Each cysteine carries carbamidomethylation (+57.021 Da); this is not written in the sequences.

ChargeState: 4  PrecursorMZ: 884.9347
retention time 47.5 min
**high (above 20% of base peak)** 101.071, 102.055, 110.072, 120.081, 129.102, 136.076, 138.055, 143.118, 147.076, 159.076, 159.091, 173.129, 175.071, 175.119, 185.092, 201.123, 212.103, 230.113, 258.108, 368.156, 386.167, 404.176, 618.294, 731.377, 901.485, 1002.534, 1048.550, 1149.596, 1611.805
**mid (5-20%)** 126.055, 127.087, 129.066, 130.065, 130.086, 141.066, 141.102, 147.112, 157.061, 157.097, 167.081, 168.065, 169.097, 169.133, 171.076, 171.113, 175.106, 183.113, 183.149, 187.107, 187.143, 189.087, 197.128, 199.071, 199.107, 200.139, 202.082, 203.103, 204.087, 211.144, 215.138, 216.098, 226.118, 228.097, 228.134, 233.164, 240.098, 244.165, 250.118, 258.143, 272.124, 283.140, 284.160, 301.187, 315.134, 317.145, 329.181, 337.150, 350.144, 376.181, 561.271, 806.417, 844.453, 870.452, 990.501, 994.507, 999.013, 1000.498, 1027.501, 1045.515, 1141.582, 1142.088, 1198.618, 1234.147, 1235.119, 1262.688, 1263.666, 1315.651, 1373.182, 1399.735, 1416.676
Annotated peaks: {"175.12": "y1 +R", "561.27": "y5", "618.29": "y6 +G", "731.38": "y7 +I", "844.45": "y8 +L", "901.49": "y9 +G", "1002.53": "y10 +T", "1149.60": "y11 +F", "1262.69": "y12 +L", "1399.74": "y13 +H", "1611.81": "y15 +PD", "806.42": "y15 2+", "870.45": "y16 2+ +K", "999.01": "y18 2+ +QE", "1048.55": "y19 2+ +V", "1141.58": "y20 2+ +W", "1198.62": "y21 2+ +N", "1234.15": "y22 2+ +A", "1315.65": "y23 2+ +Y", "175.07": "b2 +SS", "404.18": "b5 +TGA", "990.50": "y18-NH3 2+", "157.06": "b2-H2O", "258.11": "b3-H2O", "315.13": "b4-H2O", "386.17": "b5-H2O", "147.08": "a2", "376.18": "a5", "129.07": "internal GA", "141.07": "internal TG-H2O", "143.12": "internal AV-CO", "159.08": "internal TG", "171.08": "internal ST-H2O", "171.11": "internal AV", "173.13": "internal VT-CO", "175.11": "internal TT-CO", "183.11": "internal VT-H2O", "185.09": "internal TT-H2O", "189.09": "internal ST", "200.14": "internal VQ-CO", "201.12": "internal VT", "202.08": "internal SN", "203.10": "internal TT", "212.10": "internal TGA-H2O", "216.10": "internal TN", "228.13": "internal VQ", "230.11": "internal TGA", "258.14": "internal EK", "317.15": "internal STGA", "329.18": "internal TGAV", "350.14": "internal PDH", "101.07": "immonium Q", "102.06": "immonium E", "110.07": "immonium H", "120.08": "immonium F", "136.08": "immonium Y", "159.09": "immonium W", "1142.09": "y20 2+ isotope"}
Rank 1: SSTGAVTTSNYANWVQEKPDHLFTGLIGGTNNR with an M+1 precursor, low, 45% or SSTGAVTTSN(deam)YANWVQEKPDHLFTGLIGGTNNR, low, 40%
Neutral mass: 3535.710 Da (M+1 peak)

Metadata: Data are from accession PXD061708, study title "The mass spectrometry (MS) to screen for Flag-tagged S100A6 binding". Organism(s): Homo sapiens. The digestion used trypsin. Tandem mass spectra were obtained on Q Exactive by means of HCD fragmentation.